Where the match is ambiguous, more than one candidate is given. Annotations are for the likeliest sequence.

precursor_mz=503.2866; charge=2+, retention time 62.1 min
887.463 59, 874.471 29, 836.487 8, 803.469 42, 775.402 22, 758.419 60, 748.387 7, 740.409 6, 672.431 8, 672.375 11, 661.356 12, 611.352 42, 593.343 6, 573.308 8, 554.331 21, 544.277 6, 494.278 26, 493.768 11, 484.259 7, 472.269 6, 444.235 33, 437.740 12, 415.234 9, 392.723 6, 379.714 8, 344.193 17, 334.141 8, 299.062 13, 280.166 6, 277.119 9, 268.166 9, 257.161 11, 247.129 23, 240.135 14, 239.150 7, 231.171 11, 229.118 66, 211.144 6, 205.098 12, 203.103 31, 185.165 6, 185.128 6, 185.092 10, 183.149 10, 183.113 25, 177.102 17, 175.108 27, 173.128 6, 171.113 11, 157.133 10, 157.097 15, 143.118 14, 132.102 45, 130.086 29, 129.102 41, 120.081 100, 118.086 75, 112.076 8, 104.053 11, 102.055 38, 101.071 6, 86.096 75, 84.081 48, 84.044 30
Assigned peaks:
y1: 132.102
y2: 231.171
y6: 672.431
y7: 803.469
b2: 203.103
b3: 334.141
b7: 775.402
b8: 874.471
b8^2+: 437.740
b2-H2O: 185.092
a2: 175.108
precursor-H2O^2+: 494.278
immonium E-H2O: 84.044
immonium K-NH3: 84.081
immonium L/I: 86.096
immonium E: 102.055
immonium M: 104.053
Suggested sequence: TTMEKLAVL 0.98
Molecular formula: C44H80N10O14S
Calculated monoisotopic mass: 1004.5576 Da
Explained intensity: 35%
Cleavages seen: 4 of 8
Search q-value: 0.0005
Source protein: HEAT repeat-containing protein 5B (HEATR5B, Q9P2D3)
Precursor neutral mass: 1004.559 Da
Order not fixed by the main ion series: E4-A7
Likely also present: KQSPLGFEV, charge 2, m/z 502.77; its peaks: y1 118.086, y2 247.129, b2 257.161, b3 344.193, b5 554.331, b6 611.352, y6 661.356, y7 748.387, b7 758.419, b8 887.463

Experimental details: Origin (species): Homo sapiens. Conditions of this sample: run type: fraction series; strain: SK-N-MC expressing HLA-A*02:01; material: cells; health: Ewing sarcoma; treatment: interferon gamma; dose: 100 IU/mL; time: 24 h; extract: HLA class I peptides (bb7.2 immunoprecipitation); fraction: 2. Take into account that no protease digestion was applied to these peptides. MS instrument: Orbitrap Fusion | fragmentation: HCD.